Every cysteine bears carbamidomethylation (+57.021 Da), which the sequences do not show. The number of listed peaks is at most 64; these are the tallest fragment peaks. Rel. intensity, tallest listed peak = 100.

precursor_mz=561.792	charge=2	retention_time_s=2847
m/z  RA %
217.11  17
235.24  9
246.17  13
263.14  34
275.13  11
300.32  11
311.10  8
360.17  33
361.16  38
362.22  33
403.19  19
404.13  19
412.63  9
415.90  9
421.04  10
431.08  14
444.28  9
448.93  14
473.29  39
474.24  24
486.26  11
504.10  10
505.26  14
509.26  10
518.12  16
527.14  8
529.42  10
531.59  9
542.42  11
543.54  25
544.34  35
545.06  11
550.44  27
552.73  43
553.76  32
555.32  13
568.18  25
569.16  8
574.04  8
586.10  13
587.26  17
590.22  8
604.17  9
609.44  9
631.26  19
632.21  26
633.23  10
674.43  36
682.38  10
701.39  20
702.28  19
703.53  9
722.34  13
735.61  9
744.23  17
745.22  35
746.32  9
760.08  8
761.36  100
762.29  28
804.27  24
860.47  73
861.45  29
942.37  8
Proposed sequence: FDVSSTSVFK[Label:13C(6)], 90%
Molecular formula: C45[13C]6H77N11O17; Monoisotopic mass: 1121.5700 Da; Intensity explained: 30%; Bond coverage: 6 of 9; Protein's organism: Mus musculus; Order taken from the database: F1-D2, S7-V8, F9-K10
Marked peaks: 263.14: b2, 300.32: y2, 486.26: y4, 552.73: precursor-H2O++, 587.26: y5, 674.43: y6, 761.36: y7, 762.29: y7 isotope, 860.47: y8, 861.45: y8 isotope

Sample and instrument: The sample was obtained from Mus musculus. Conditions of this sample: treatment: pulsed SILAC heavy lysine diet. Proteins were cut into peptides with trypsin. Fragmentation = CID. Expect fragment mass errors of up to 0.5 m/z.